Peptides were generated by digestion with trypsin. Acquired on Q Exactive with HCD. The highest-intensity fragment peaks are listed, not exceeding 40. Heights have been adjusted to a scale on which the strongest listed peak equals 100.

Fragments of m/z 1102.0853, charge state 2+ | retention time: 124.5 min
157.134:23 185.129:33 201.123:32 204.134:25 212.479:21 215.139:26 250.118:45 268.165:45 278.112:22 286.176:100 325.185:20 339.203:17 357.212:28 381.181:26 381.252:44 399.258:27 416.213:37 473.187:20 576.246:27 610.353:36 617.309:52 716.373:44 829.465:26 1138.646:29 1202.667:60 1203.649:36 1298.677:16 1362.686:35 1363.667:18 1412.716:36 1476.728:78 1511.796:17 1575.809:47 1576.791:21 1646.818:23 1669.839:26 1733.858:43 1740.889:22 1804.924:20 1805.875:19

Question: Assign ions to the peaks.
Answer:
381.18 y3 +M[+15.9949]SK
617.31 y5 +HV
716.37 y6 +V
829.47 y7 +I
1202.67 y10 +PLY
1362.69 y11 +C[+57.0215]
1476.73 y12 +N
1575.81 y13 +V
1646.82 y14 +A
1733.86 y15 +S
1804.92 y16 +A
185.13 b2 +AI
286.18 b3 +T
399.26 b4 +I
1511.80 y13-CH4SO
268.17 b3-H2O
381.25 b4-H2O
610.35 b7-H2O
157.13 a2
215.14 int IT

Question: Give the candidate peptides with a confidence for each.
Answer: AITIASAVNC[+57.0215]PLYIVHVM[+15.9949]SK, 99%

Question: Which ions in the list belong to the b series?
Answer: b2, b3 and b4.

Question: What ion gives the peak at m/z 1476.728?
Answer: The ion observed at m/z 1476.728 is y12. It represents the last 12 residues (NCPLYIVHVMSK), charge 1+.

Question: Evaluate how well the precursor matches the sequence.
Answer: Calc. m/z 1102.0843, error +0.9 ppm.

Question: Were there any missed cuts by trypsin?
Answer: The peptide contains none.